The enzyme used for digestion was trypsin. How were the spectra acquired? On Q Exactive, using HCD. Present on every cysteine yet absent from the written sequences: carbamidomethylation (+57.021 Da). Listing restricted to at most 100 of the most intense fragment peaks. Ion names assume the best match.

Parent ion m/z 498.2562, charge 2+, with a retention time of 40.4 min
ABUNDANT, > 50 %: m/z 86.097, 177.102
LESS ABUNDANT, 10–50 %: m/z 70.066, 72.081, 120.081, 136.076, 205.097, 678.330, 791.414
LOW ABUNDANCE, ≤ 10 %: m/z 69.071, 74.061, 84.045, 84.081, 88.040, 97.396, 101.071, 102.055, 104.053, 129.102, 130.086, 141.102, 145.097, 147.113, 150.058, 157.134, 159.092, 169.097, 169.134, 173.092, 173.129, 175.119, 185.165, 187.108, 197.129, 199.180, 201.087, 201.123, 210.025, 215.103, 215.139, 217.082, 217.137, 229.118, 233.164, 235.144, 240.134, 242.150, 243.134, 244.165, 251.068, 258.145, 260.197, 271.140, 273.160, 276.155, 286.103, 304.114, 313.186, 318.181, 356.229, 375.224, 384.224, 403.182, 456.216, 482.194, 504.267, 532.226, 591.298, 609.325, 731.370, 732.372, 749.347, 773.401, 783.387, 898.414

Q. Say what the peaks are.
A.
imm(V)	72.081
imm(E-H2O)	84.045
imm(K-NH3)	84.081
imm(L/I)	86.097
imm(E)	102.055
imm(F)	120.081
y1-H2O	129.102
y1-NH3	130.086
y1	147.113
int(IS-CO)	173.129
a2	177.102
int(IS)	201.123
b2	205.097
int(SE)	217.082
int(EV)	229.118
y2-H2O	258.145
y2	276.155
int(SSE-H2O)	286.103
int(SSE)	304.114
b3	318.181
y3	375.224
int(SSEV)	403.182
y4	504.267
y5	591.298
y6	678.330
y7-H2O	773.401
y7	791.414

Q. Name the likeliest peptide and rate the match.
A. GFISSEVEK
Probability: 99%